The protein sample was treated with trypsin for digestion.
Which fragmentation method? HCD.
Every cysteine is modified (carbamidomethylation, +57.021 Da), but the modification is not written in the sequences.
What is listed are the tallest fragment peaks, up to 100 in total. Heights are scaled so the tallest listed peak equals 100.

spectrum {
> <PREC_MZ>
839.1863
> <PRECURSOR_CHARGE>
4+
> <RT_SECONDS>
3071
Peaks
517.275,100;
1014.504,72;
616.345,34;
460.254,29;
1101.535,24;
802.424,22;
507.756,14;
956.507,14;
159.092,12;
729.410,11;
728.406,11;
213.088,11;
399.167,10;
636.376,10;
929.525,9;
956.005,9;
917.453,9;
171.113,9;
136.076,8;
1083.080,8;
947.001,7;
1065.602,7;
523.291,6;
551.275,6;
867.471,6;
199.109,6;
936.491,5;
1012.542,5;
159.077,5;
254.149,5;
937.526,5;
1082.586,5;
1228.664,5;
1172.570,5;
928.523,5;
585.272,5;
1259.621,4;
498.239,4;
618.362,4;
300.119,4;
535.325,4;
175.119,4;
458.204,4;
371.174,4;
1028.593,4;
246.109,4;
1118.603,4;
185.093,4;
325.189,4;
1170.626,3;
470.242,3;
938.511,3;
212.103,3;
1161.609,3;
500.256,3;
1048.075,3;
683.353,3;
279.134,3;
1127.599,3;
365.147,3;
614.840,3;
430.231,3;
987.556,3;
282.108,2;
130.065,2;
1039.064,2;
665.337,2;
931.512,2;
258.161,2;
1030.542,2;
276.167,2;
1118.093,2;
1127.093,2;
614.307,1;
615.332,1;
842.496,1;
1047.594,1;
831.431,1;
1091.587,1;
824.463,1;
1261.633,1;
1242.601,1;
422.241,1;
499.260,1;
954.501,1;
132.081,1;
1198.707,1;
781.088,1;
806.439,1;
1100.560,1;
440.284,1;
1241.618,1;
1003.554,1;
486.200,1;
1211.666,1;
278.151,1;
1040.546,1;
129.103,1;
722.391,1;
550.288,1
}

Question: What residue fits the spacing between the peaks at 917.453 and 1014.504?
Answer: Subtraction gives 97.051, which matches the residue mass of proline (P) (97.053).

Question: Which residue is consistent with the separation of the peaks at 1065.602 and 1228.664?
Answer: Between the peaks lies a gap of 163.062, matching tyrosine (Y), for which the residue mass is 163.063.

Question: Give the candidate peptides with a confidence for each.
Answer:
1) TPPNLLSTLQYPRPSSGTLASASPDWVGPSTR, probability 99%

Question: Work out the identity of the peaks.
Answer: 136.076 imm Y; 159.077 int GT; 159.092 imm W; 171.113 a2+; 175.119 y1+; 185.093 int PS; 199.109 b2+; 212.103 int PN; 213.088 int PD; 246.109 int SGT; 254.149 int VGP; 258.161 y2-H2O+; 276.167 y2+; 278.151 b3-H2O+; 282.108 int SPD-H2O; 300.119 int SPD; 325.189 int PNL; 399.167 int PDW; 422.241 int PPNL; 430.231 int STLQ; 458.204 int DWVG; 460.254 y4+; 486.200 int SPDW; 498.239 int PDWV; 499.260 y5-H2O+; 500.256 y5-NH3+; 507.756 y9++; 517.275 y5+; 523.291 b5+; 535.325 int PPNLL; 551.275 y10++; 616.345 y6+; 618.362 b6-H2O+; 636.376 b6+; 802.424 y7+; 806.439 b8-H2O+; 824.463 b8+; 917.453 y8+; 937.526 b9+; 947.001 b18-H2O++; 956.005 b18++; 956.507 b18++ M+1; 1003.554 b19-H2O++; 1012.542 b19++; 1014.504 y9+; 1039.064 b20-H2O++; 1047.594 b10-H2O+; 1048.075 b20++; 1065.602 b10+; 1082.586 b21-H2O++; 1083.080 b21-NH3++; 1091.587 b21++; 1101.535 y10+; 1118.093 b22-H2O++; 1118.603 b22-NH3++; 1127.093 b22++; 1127.599 b22++ M+1; 1161.609 b23-H2O++; 1170.626 b23++; 1172.570 y11+; 1228.664 b11+; 1259.621 y12+

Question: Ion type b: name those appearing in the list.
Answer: b2, b5, b6, b8, b9, b10, b11, b18, b19, b20, b21, b22 and b23.

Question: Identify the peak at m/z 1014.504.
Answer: m/z 1014.504 is y9+: the last 9 residues (PDWVGPSTR), charge 1+.

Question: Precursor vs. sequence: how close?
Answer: Calculation gives m/z 839.1836, hence an error of +3.3 ppm.